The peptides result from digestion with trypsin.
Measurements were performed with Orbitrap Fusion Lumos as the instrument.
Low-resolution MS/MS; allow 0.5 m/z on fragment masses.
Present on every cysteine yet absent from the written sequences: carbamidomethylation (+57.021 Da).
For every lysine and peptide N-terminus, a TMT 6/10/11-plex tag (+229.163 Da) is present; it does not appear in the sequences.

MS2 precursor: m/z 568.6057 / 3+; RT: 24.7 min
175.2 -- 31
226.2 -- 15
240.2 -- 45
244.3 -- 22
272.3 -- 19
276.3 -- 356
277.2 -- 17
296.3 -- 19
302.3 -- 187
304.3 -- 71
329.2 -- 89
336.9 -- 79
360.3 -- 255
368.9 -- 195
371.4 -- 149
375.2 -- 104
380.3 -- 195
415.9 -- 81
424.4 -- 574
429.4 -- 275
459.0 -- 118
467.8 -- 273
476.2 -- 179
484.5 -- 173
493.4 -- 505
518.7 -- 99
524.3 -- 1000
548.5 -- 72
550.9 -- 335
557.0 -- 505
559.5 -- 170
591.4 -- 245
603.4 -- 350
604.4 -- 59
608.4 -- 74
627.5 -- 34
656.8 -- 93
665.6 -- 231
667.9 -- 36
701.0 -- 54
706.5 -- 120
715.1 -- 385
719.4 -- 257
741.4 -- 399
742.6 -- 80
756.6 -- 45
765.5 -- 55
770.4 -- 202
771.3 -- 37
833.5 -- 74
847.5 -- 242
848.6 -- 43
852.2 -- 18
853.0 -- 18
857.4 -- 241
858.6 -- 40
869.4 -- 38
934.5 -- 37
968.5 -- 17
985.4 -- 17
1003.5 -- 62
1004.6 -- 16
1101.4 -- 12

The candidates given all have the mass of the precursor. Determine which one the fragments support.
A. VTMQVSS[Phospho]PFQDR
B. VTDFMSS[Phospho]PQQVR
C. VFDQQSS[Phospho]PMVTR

C, that is, VFDQQSS[Phospho]PMVTR. The number of matched b and y ions is 3 for A, 3 for B and 18 for C.

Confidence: high
Explained peaks: 175.2 y1, 276.3 y2, 375.2 y3, 603.4 y5, 302.3 y5 2+, 770.4 y6, 857.4 y7, 429.4 y7 2+, 985.4 y8, 493.4 y8 2+, 557.0 y9 2+, 329.2 b1, 476.2 b2, 591.4 b3, 719.4 b4, 360.3 b4 2+, 847.5 b5, 424.4 b5 2+, 934.5 b6, 467.8 b6 2+, 715.1 b10 2+, 765.5 b11 2+, 336.9 y6-H3PO4 2+, 380.3 y7-H3PO4 2+, 484.5 y8-H2O 2+, 459.0 b6-H2O 2+, 1003.5 b7-H3PO4, 550.9 b8-H3PO4 2+, 756.6 b11-H2O 2+, 665.6 b9 2+ or b10-H3PO4 2+, 604.4 y5 13C, 771.3 y6 13C, 848.6 b5 13C, 858.6 y7 13C, 1004.6 b7-H3PO4 13C